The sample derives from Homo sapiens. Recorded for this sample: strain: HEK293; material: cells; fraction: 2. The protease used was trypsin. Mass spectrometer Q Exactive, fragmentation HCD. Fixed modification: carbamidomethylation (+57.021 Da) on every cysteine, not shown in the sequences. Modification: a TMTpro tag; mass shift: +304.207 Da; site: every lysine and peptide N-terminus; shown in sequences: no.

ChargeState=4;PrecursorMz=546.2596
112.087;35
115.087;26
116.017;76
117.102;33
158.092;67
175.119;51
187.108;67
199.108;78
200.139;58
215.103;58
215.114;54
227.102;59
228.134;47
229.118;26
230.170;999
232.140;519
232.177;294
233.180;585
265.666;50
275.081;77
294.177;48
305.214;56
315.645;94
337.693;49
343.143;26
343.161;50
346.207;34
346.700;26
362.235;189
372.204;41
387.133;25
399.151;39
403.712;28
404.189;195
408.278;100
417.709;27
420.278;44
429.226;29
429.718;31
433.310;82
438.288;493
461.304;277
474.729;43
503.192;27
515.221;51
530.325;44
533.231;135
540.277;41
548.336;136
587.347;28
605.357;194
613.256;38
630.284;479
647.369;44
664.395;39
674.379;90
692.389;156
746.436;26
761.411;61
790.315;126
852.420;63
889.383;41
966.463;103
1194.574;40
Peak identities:
y1 +R	175.119
y2 +G	232.140
y4 +GD	404.189
y5 +E	533.231
y6 +P	630.284
y6++	315.645
y7 +C	790.315
y8 +V	889.383
b1 +G	362.235
b2 +V	461.304
b3 +S	548.336
b4 +G	605.357
b5 +S	692.389
b6 +C	852.420
b7 +N	966.463
b9 +ID	1194.574
y1-NH3	158.092
y2-NH3	215.114
y5-H2O	515.221
y6-NH3	613.256
b3-H2O	530.325
b4-H2O	587.347
b5-H2O	674.379
a2	433.310
a5	664.395
internal VS	187.108
internal PE-CO	199.108
internal NI-CO	200.139
internal DV	215.103
internal PE	227.102
internal NI	228.134
internal ID	229.118
internal CN	275.081
internal NID	343.161
internal CPE	387.133
internal PEGD	399.151
internal CNID	503.192
immonium R-NH3	112.087
intact tag	305.214
Best match: GVSGSCNIDVVCPEGDGR
Conf.: 99%
Modifications: only the fixed ones
Chemical formula: C81[13C]7H145N25[15N]2O33S2
Error: -1.0 ppm
Matched intensity: 55%
Bond coverage: 15 of 17
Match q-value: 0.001
Protein's organism: Achromobacter lyticus
Measured neutral mass: 2181.009 Da
Order taken from the database: I8-D9, G15-D16